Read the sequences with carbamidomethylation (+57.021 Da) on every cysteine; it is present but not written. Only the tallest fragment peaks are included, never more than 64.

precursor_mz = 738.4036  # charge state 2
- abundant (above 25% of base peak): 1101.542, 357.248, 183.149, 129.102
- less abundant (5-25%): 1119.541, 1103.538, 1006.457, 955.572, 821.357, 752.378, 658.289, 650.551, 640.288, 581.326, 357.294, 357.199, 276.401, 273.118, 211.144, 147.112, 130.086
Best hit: GNTFTHYGKIPLK
Confidence in the match: 99%
Other candidates: none
Modified residues: none; Elemental formula: C69H106N18O18; Calculated mass: 1474.7932 Da; Precursor error: -0.4 ppm; Intensity explained: 78%
Marked peaks: {"147.112": "y1", "357.248": "y3", "955.572": "y8", "273.118": "b3", "658.289": "b6", "821.357": "b7", "1006.457": "b9", "1119.541": "b10", "129.102": "y1-H2O", "130.086": "y1-NH3", "640.288": "b6-H2O", "1101.542": "b10-H2O", "183.149": "internal-IP-CO", "211.144": "internal-IP"}

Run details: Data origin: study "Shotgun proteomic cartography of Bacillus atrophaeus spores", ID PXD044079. Sample: Bacillus atrophaeus ATCC 9372. Experimental condition: strain: ATCC 9372; material: spores; extract: SDS-PAGE single band, trypsin digest. The peptides result from digestion with trypsin. The instrument in this experiment was Q Exactive HF.